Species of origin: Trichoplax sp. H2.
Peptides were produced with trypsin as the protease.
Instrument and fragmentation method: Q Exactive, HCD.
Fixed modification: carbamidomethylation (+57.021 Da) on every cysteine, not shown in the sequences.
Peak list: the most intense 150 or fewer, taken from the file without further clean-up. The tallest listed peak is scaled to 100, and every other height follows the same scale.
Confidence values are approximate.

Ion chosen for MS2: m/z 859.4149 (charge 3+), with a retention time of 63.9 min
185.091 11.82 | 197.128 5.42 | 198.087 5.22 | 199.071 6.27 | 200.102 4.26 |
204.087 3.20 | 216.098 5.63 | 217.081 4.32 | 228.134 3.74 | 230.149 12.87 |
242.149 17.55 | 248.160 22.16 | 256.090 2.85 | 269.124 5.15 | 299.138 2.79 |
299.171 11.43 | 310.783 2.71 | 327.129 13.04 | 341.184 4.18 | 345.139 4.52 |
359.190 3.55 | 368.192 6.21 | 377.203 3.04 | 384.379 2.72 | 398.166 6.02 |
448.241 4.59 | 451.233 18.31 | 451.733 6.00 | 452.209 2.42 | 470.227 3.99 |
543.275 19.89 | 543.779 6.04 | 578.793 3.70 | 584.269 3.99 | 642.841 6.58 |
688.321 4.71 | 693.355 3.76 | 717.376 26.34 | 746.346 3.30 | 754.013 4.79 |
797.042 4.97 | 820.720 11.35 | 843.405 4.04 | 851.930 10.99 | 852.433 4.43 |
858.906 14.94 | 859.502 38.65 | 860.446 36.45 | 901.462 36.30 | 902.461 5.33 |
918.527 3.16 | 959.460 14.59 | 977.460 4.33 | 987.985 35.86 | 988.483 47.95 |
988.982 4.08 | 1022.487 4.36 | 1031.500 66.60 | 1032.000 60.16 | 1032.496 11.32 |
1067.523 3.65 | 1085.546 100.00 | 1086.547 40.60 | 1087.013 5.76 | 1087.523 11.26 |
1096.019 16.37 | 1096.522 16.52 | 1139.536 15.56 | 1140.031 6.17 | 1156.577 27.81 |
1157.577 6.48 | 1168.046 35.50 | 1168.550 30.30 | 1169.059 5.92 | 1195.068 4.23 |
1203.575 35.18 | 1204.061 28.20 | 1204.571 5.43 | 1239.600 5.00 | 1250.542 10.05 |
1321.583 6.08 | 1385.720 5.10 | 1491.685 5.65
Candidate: VAAGSESGSQSTETKAPSPSPATAETK
Estimated confidence: almost certain, 99%
PTMs: none; Calculated monoisotopic mass: 2575.2249 Da; Error: -0.8 ppm; Neutral mass: 2575.223 Da
Fragment annotation: y2 = 248.160; y3 = 377.203; y4 = 448.241; y7 = 717.376; y7(2+) = 359.190; y9 = 901.462; y9(2+) = 451.233; y10 = 988.483; y11 = 1085.546; y11(2+) = 543.275; y12 = 1156.577; y12(2+) = 578.793; y13(2+) = 642.841; y14 = 1385.720; y17(2+) = 851.930; y19(2+) = 959.460; y20(2+) = 987.985; y21(2+) = 1031.500; y22(2+) = 1096.019; y23(2+) = 1139.536; y24(2+) = 1168.046; y25(2+) = 1203.575; b3 = 242.149; b4 = 299.171; b16 = 1491.685; b16(2+) = 746.346; y2-H2O = 230.149; y11-H2O = 1067.523; y17-NH3(2+) = 843.405; y21-H2O(2+) = 1022.487; y22-H2O(2+) = 1087.013; b5-H2O = 368.192; b7-H2O = 584.269; int(PS) = 185.091; int(SQ-H2O) = 198.087; int(SE-H2O) = 199.071; int(AAG) = 200.102; int(SQ) = 216.098; int(SE) = 217.081; int(PATA) = 341.184; int(AGSE) = 345.139; int(PATAE) = 470.227; y9(2+) iso1 = 451.733; y11(2+) iso1 = 543.779; y17(2+) iso1 = 852.433; y9 iso1 = 902.461; y21(2+) iso1 = 1032.000; y21(2+) iso2 = 1032.496; y11 iso1 = 1086.547; y22-H2O(2+) iso1 = 1087.523; y22(2+) iso1 = 1096.522; y23(2+) iso1 = 1140.031; y12 iso1 = 1157.577; y24(2+) iso1 = 1168.550; y24(2+) iso2 = 1169.059